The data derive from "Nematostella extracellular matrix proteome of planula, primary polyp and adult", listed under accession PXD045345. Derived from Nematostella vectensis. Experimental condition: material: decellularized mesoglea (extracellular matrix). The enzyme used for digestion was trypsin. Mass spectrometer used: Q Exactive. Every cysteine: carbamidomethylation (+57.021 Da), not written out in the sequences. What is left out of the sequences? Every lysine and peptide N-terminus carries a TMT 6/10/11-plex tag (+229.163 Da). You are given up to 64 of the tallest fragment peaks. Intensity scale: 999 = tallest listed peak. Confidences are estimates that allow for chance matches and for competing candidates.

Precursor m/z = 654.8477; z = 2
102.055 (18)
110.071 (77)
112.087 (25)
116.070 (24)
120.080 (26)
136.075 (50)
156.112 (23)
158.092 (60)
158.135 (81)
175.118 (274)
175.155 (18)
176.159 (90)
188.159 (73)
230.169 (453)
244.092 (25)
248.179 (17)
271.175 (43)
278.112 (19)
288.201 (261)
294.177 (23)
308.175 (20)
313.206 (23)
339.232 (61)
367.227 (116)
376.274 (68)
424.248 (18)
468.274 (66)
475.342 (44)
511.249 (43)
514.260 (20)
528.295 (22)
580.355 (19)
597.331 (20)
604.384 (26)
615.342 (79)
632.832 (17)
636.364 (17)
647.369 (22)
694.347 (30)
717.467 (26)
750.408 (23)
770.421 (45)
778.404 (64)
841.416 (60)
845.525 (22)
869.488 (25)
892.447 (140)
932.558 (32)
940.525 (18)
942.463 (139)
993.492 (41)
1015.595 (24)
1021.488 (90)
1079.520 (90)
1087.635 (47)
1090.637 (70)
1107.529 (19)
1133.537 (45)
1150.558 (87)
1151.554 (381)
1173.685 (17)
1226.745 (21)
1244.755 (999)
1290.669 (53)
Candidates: {"HTFYNELR": "firm"}
Formula: C57[13C]4H90N15[15N]O16
Share of listed intensity explained: 46%
Observed mass: 1307.681 Da
Peptide ends: one end was not made by the enzyme
Residues the ladder does not order: none
Matched peaks: 102.06: immonium E, 110.07: immonium H, 112.09: immonium R-NH3, 120.08: immonium F, 136.08: immonium Y, 158.09: y(1)-NH3+, 175.12: y(1)+, 230.17: cleaved tag, 271.18: y(2)-NH3+, 288.20: y(2)+, 339.23: a(1)+, 367.23: b(1)+, 468.27: b(2)+, 511.25: b(6)++, 514.26: y(4)-NH3+, 597.33: b(3)-H2O+, 615.34: b(3)+, 694.35: y(5)+, 750.41: a(4)+, 778.40: b(4)+, 841.42: y(6)+, 892.45: b(5)+, 942.46: y(7)+, 993.49: a(6)+, 1021.49: b(6)+